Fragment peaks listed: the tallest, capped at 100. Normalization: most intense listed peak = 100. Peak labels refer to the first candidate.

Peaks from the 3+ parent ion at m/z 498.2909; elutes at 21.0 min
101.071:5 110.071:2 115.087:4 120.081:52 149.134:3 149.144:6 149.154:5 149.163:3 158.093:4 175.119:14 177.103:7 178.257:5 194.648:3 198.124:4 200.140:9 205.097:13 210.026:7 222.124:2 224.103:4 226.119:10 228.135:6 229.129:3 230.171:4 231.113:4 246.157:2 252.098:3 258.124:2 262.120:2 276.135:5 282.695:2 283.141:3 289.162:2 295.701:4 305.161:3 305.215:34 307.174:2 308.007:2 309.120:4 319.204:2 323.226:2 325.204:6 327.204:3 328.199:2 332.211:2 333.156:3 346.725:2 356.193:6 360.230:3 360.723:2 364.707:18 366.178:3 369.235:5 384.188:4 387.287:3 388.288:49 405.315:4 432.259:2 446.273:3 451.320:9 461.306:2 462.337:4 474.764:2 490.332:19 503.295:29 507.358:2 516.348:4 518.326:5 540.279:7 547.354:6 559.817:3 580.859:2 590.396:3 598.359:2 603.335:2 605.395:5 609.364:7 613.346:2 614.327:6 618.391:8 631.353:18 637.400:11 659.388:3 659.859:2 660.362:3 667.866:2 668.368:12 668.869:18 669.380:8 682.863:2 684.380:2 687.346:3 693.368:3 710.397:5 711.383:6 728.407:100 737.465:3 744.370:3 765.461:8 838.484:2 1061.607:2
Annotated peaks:
* 175.119 = y1 +R
* 246.157 = y2 +A
* 446.273 = y4 +TV
* 503.295 = y5 +G
* 631.353 = y6 +Q
* 728.407 = y7 +P
* 364.707 = y7++
* 580.859 = y8++ +K(tmtpro)
* 609.364 = y9++ +G
* 276.135 = b3 +GAF
* 333.156 = b4 +G
* 765.461 = b5 +K(tmtpro)
* 158.093 = y1-NH3
* 229.129 = y2-NH3
* 328.199 = y3-NH3
* 613.346 = y6-H2O
* 614.327 = y6-NH3
* 307.174 = y6-H2O++
* 710.397 = y7-H2O
* 711.383 = y7-NH3
* 356.193 = y7-NH3++
* 258.124 = b3-H2O
* 101.071 = a2
* 305.161 = a4
* 737.465 = a5
* 177.103 = internal-FG-CO
* 198.124 = internal-PQ-CO
* 205.097 = internal-FG
* 226.119 = internal-PQ
* 283.141 = internal-PQG
* 384.188 = internal-PQGT
* 462.337 = internal-GK(tmtpro)-CO
* 490.332 = internal-GK(tmtpro)
* 637.400 = internal-FGK(tmtpro)
* 120.081 = imm. F
* 305.215 = whole tag
Possible sequences: {"GAFGK(tmtpro)PQGTVAR": 0.98}
Theoretical neutral mass: 1491.8483 Da | Mass error: +1.8 ppm | Intensity explained: 58% | Order not shown by the fragments: G1-F3, T9-V10

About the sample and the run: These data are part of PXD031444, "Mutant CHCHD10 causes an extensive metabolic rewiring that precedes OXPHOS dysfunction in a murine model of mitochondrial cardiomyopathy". Species sampled: Mus musculus. Conditions of this sample: material: heart. Proteins were proteolysed with trypsin. Note that the data were acquired on Orbitrap Fusion Lumos with HCD fragmentation.